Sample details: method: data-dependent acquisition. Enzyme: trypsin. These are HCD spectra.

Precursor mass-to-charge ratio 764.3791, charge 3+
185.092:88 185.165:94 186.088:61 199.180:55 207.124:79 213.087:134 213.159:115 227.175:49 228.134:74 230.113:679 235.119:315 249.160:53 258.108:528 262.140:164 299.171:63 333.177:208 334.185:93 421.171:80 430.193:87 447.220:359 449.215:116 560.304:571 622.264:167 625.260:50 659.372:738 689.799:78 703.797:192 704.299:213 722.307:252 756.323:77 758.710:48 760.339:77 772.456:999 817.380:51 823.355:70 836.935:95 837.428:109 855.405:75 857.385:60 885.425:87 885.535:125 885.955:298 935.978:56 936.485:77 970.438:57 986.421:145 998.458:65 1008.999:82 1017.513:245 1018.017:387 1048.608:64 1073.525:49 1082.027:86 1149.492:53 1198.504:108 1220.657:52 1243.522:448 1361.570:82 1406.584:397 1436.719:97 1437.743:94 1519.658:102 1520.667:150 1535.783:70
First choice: AE(cam)YTPHVDTGDYIIVLNADK, 0.50 / (cam)-AEYTPHVDTGDYIIVLNADK, 0.30
The doubt is over which residue is modified.
Matched peaks under the best match:
| m/z | ion |
|---|---|
| 185.165 | internal IV-CO |
| 186.088 | internal NA |
| 199.180 | internal II-CO |
| 207.124 | internal PH-CO |
| 213.159 | internal IV |
| 227.175 | internal II |
| 228.134 | internal LN |
| 230.113 | a2 |
| 235.119 | internal PH |
| 258.108 | b2 |
| 262.140 | y2 |
| 299.171 | internal LNA |
| 333.177 | y3 |
| 334.185 | internal PHV |
| 421.171 | b3 |
| 430.193 | y4-NH3 |
| 447.220 | y4 |
| 449.215 | internal PHVD |
| 560.304 | y5 |
| 622.264 | b11++ |
| 659.372 | y6 |
| 703.797 | b12++ |
| 704.299 | b12++ isotope |
| 756.323 | b6 |
| 758.710 | p-NH3+++ |
| 760.339 | b13++ |
| 772.456 | y7 |
| 836.935 | y15++ |
| 855.405 | b7 |
| 885.535 | y8 |
| 935.978 | y17++ |
| 936.485 | y17++ isotope |
| 970.438 | b8 |
| 1008.999 | y18-NH3++ |
| 1017.513 | y18++ |
| 1018.017 | y18++ isotope |
| 1048.608 | y9 |
| 1220.657 | y11 |
| 1243.522 | b11 |
| 1406.584 | b12 |
| 1436.719 | y13 |
| 1519.658 | b13 |
| 1520.667 | b13 isotope |
| 1535.783 | y14 |